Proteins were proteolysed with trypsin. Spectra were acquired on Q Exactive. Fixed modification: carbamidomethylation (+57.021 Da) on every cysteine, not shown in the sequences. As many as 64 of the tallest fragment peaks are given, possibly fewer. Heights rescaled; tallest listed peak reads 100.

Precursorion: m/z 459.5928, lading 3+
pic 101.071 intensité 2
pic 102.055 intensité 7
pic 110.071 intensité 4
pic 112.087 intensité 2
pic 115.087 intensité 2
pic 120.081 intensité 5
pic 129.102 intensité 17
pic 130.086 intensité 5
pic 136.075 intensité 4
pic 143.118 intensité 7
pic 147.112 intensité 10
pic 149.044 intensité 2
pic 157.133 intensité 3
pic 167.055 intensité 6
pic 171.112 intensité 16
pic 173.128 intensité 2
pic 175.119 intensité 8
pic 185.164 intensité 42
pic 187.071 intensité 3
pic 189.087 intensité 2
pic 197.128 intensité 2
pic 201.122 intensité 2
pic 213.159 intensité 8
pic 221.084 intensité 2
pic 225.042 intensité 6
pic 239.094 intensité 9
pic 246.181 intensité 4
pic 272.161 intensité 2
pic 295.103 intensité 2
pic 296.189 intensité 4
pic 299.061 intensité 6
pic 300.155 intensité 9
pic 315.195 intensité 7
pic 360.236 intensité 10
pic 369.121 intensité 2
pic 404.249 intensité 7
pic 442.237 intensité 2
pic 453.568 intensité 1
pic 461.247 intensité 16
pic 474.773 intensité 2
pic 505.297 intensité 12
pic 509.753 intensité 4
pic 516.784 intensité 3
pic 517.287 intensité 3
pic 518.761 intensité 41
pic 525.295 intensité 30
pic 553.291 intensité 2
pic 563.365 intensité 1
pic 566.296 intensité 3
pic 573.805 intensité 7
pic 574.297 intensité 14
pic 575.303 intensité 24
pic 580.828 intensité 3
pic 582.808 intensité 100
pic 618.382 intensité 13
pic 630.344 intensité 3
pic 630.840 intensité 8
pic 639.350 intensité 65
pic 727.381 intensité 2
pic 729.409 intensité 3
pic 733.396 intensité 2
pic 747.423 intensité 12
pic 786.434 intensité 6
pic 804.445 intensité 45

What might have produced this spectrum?
VLDTNDRFLRK - 99%

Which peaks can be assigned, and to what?
147.112: y1
563.365: y4
360.236: y5^2
474.773: y7^2
525.295: y8^2
582.808: y9^2
639.350: y10^2
213.159: b2
129.102: y1-18
130.086: y1-17
516.784: y8-17^2
573.805: y9-18^2
574.297: y9-17^2
630.344: y10-18^2
630.840: y10-17^2
185.164: a2
112.087: Imm-R-17
120.081: Imm-F
517.287: y8-17^2 M+1

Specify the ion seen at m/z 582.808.
Assignment for m/z 582.808: y9^2, i.e. the last 9 residues (DTNDRFLRK), charge 2+.

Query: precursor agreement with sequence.
The mass error is -0.5 ppm, as the calculated m/z is 459.5930.

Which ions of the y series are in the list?
y1, y4, y5, y7, y8, y9 and y10.

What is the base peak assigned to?
The ion y9^2 gives the peak at m/z 582.808; it corresponds to the last 9 residues (DTNDRFLRK), charge 2+.